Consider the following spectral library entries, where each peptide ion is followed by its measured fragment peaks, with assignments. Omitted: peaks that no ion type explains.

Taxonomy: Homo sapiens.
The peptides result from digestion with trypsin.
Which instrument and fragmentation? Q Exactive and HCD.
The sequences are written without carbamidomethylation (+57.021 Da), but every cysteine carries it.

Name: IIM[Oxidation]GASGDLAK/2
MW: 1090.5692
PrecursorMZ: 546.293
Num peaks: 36
84.0808 22 imm(K-NH3)
86.0967 999 imm(L/I)
104.0529 22 imm(M)
129.1017 39 y1-H2O
130.0859 26 y1-NH3
147.1122 84 y1
199.1798 979 a2
200.1387 17 y2-H2O
205.0636 54 internal M[Oxidation]G
218.1492 61 y2
227.1745 400 b2
261.1256 82 internal IM[Oxidation]
276.1003 51 internal M[Oxidation]GA
286.1391 40 internal GDL
318.1447 24 internal IM[Oxidation]G
331.2324 83 y3
374.2096 125 b3
389.1849 22 internal IM[Oxidation]GA
401.2072 211 y9-CH4SO++
424.6935 55 y9-NH3++
433.2064 236 y9++
446.2583 20 y4
457.7482 66 y10-CH4SO++
489.7481 255 y10++
502.2661 17 b5
503.2809 73 y5
514.2925 95 precursor-CH4SO++
590.3121 195 y6
661.3478 88 y7
718.3696 659 y8
761.3455 17 b8
801.4059 321 y9-CH4SO
847.3908 22 y9-H2O
865.4044 855 y9
914.4915 21 y10-CH4SO
978.4901 54 y10
Estimated confidence: firm, 99%